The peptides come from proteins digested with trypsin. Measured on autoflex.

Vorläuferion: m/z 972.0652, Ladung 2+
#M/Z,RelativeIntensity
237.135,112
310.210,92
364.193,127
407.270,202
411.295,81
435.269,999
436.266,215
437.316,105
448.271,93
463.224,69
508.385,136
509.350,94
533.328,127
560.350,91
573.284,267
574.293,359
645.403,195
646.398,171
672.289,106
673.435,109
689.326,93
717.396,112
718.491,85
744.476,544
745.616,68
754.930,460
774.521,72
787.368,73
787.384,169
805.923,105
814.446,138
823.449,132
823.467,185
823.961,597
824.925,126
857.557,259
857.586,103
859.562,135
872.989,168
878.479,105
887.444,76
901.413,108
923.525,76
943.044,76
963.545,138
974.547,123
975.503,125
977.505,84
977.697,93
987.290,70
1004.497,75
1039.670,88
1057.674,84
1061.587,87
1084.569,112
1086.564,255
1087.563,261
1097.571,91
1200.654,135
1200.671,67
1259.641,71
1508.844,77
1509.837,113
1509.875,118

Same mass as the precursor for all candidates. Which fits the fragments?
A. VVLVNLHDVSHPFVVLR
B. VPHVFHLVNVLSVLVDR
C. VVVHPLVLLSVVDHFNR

Candidate C: VVVHPLVLLSVVDHFNR.

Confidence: 0.99
Peak assignments:
310.210  internal PLV
435.269  b4
573.284  y4
645.403  b6
744.476  b7
754.930  y13²⁺
787.384  y6
814.446  y14-H2O²⁺
823.467  y14²⁺
857.557  b8
872.989  y15²⁺
963.545  precursor-NH3²⁺
1039.670  b10-H2O
1057.674  b10
1086.564  y9
1087.563  y9+i
1508.844  y13
1509.837  y13+i